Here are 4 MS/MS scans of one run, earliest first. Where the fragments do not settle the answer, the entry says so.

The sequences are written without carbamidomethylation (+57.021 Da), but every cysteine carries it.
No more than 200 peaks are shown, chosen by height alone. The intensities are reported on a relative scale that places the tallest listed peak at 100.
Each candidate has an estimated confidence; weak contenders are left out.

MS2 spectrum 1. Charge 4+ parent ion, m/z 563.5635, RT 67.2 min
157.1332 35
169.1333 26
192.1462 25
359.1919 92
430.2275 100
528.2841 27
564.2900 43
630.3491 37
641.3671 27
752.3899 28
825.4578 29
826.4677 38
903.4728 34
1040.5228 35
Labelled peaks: y3 359.19; y4 430.23; y6 630.35; y8 826.47; b8 825.46
Proposed peptide: ADVTPVKNIMLKDPVSIAPDK (0.90)
Calculated monoisotopic mass: 2250.2294 Da
Backbone bonds with an ion: 5 of 20
From protein: Quaternary amine transport ATP-binding protein (IGS65_007385, A0AAX1K1G4)
Residues: 250-270
Residues the ladder does not order: A1-N8, I9-D13, P14-V15, S16-I17, P19-K21

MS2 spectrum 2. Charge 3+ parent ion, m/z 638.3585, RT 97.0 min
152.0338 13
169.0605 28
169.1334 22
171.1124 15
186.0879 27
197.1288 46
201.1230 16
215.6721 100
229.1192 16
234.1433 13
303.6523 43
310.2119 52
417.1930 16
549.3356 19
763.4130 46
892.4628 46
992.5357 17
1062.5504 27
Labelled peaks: y2 234.14; y7 763.41; y8 892.46; y10 1062.55; b2 186.09; b2-NH3 169.06; internal-PVL 310.21; internal-VETS 417.19
Proposed peptide: GQPVLVGTVAVETSDLISK (0.90)
Calculated monoisotopic mass: 1912.0517 Da
Backbone bonds with an ion: 5 of 18
From protein: Protein translocase subunit SecA (secA, Q8DSF0)
Residues: 430-448
Residues the ladder does not order: G1-Q2, P3-V9, A10-V11, T13-I17, S18-K19

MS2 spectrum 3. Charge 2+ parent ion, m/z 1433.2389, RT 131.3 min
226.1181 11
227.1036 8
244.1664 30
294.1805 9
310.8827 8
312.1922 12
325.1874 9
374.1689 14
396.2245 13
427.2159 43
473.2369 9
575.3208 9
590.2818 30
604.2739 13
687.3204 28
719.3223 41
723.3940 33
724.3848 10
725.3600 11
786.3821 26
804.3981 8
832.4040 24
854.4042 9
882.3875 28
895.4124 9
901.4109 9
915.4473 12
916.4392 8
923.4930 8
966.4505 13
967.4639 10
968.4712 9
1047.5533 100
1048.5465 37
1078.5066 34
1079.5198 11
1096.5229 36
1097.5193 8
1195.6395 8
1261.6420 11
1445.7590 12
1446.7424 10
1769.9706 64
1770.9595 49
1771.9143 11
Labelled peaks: y2 244.17; y5 575.32; y9 1047.55; y11 1261.64; y13 1445.76; y13²⁺ 723.39; y16 1769.97; b5 590.28; b7 882.39; b9 1096.52; b9-H2O 1078.51; internal-PQ 226.12; internal-PE 227.10; internal-PLT-H2O 294.18; internal-PLT 312.19; internal-PQV 325.19; internal-PEF 374.17; internal-PQVA 396.22; internal-PLTD 427.22; internal-PEFV 473.24; internal-PLTDYE 719.32; b9 13C 1097.52; y16 13C 1770.96
Proposed peptide: YPLTDYELTPQVAIVDPEFVMTVPK (0.90)
Calculated monoisotopic mass: 2864.4558 Da
Backbone bonds with an ion: 8 of 24
From protein: Aldehyde-alcohol dehydrogenase (adhE, A0AAX1K2M4)
Residues: 644-668
Residues the ladder does not order: Y1-D5, Y6-E7, L8-T9, P10-V12, A13-I14, V15-D16, P17-V20, M21-V23, P24-K25

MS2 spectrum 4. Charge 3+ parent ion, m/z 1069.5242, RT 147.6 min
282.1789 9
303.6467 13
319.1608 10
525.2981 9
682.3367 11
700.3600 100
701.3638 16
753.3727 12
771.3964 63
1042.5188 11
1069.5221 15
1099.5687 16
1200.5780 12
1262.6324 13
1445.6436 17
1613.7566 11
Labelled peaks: y3 319.16; y7 700.36; y8 771.40; y12 1099.57; y13 1262.63; b14 1445.64; parent³⁺ 1069.52; internal-IPA 282.18; internal-PGSVIA 525.30; y7 13C 701.36
Proposed peptide: NMPGSVIAMANMDIPAIFAYGGTIAPGNLDGK (0.60)

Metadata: Species of origin: Streptococcus mutans serotype C. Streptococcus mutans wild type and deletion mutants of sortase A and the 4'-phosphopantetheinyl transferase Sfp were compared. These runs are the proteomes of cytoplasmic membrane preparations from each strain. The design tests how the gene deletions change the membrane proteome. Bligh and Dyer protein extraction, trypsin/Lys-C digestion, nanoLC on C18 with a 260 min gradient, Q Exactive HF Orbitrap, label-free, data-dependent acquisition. The sample: material: cytoplasmic membrane; medium: Terleckyj defined medium; genotype: sfp deletion. Peptides were produced with trypsin as the protease. Run on Q Exactive HF.